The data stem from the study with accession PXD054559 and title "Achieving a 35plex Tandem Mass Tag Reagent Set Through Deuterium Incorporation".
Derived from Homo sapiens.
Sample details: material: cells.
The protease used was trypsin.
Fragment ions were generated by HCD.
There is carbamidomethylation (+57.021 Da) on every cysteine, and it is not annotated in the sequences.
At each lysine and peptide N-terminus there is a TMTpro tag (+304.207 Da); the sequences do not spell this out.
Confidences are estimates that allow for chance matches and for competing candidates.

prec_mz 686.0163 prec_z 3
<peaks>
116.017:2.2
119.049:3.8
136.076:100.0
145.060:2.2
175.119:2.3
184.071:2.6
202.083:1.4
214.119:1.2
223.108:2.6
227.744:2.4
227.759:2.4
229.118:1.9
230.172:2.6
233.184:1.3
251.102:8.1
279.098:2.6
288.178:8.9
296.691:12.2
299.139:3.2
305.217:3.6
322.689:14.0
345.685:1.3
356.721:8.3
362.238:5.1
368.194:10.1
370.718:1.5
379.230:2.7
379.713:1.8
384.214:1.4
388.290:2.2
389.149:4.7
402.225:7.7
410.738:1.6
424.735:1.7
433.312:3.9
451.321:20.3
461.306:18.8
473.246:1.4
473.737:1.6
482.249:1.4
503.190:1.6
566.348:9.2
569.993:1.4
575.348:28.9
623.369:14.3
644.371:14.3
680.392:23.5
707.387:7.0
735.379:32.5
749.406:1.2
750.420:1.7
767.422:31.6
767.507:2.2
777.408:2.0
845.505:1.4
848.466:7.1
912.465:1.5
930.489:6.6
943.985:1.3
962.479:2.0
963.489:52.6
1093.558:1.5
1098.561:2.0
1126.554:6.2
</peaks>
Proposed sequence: GVNCIDYYSGGDK
Confidence: secure
Molecular formula: C77[13C]14H140N18[15N]4O29S
Theoretical neutral mass: 2055.0228 Da
Precursor error: +2.1 ppm
Share of listed intensity explained: 76%
Cleavages seen: 12 of 12
Peaks accounted for:
<peaks>
116.017:2.2 [unknown]
119.049:3.8 [unknown]
136.076:100.0 [immonium Y]
145.060:2.2 [internal SG]
175.119:2.3 [unknown]
184.071:2.6 [internal SGG-H2O]
202.083:1.4 [internal SGG]
214.119:1.2 [internal VN]
223.108:2.6 [internal YS-CO]
227.744:2.4 [unknown]
227.759:2.4 [unknown]
229.118:1.9 [internal ID]
230.172:2.6 [unknown]
233.184:1.3 [unknown]
251.102:8.1 [internal YS]
279.098:2.6 [internal DY]
288.178:8.9 [unknown]
296.691:12.2 [unknown]
299.139:3.2 [unknown]
305.217:3.6 [cleaved tag]
322.689:14.0 [unknown]
345.685:1.3 [unknown]
356.721:8.3 [unknown]
362.238:5.1 [b1]
368.194:10.1 [unknown]
370.718:1.5 [unknown]
379.230:2.7 [unknown]
379.713:1.8 [unknown]
384.214:1.4 [y5^2+]
388.290:2.2 [unknown]
389.149:4.7 [internal CID]
402.225:7.7 [unknown]
410.738:1.6 [unknown]
424.735:1.7 [unknown]
433.312:3.9 [a2]
451.321:20.3 [y1]
461.306:18.8 [b2]
473.246:1.4 [unknown]
473.737:1.6 [unknown]
482.249:1.4 [unknown]
503.190:1.6 [internal NCID]
566.348:9.2 [y2]
569.993:1.4 [unknown]
575.348:28.9 [b3]
623.369:14.3 [y3]
644.371:14.3 [unknown]
680.392:23.5 [y4]
707.387:7.0 [a4]
735.379:32.5 [b4]
749.406:1.2 [y5-H2O]
750.420:1.7 [unknown]
767.422:31.6 [y5]
767.507:2.2 [unknown]
777.408:2.0 [unknown]
845.505:1.4 [unknown]
848.466:7.1 [b5]
912.465:1.5 [unknown]
930.489:6.6 [y6]
943.985:1.3 [unknown]
962.479:2.0 [unknown]
963.489:52.6 [b6]
1093.558:1.5 [y7]
1098.561:2.0 [a7]
1126.554:6.2 [b7]
</peaks>